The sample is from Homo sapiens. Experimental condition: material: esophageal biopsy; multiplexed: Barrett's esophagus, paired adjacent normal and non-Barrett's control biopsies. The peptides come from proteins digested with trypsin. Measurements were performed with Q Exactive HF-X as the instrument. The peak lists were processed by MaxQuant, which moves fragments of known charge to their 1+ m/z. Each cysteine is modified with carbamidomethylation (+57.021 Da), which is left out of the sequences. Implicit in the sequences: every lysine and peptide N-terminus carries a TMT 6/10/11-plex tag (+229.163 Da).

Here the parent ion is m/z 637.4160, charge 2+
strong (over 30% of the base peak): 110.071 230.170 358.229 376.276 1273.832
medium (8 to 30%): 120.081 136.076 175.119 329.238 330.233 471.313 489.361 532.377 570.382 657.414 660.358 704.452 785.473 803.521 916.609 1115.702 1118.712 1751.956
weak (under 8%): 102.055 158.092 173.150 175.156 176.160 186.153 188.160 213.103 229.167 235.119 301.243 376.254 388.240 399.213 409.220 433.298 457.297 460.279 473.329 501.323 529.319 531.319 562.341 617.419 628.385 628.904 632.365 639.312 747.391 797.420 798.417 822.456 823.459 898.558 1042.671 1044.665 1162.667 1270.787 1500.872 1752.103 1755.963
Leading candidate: QLVSQLK (prob. 0.99)
Modified residues: only the fixed ones | Monoisotopic mass: 1272.8171 Da | Precursor error: +0.3 ppm | Source protein: KN motif and ankyrin repeat domain-containing protein 1 (KANK1, Q14678) | Taxon: Homo sapiens | Observed mass: 1272.817 Da | Order not shown by the fragments: none
Fragment matches: 230.170 [tag ion], 330.233 [a1], 358.229 [b1], 376.276 [y1], 471.313 [b2], 489.361 [y2], 570.382 [b3], 617.419 [y3], 628.904 [p-NH3++], 657.414 [b4], 704.452 [y4], 785.473 [b5], 803.521 [y5], 898.558 [b6], 916.609 [y6], 1273.832 [p]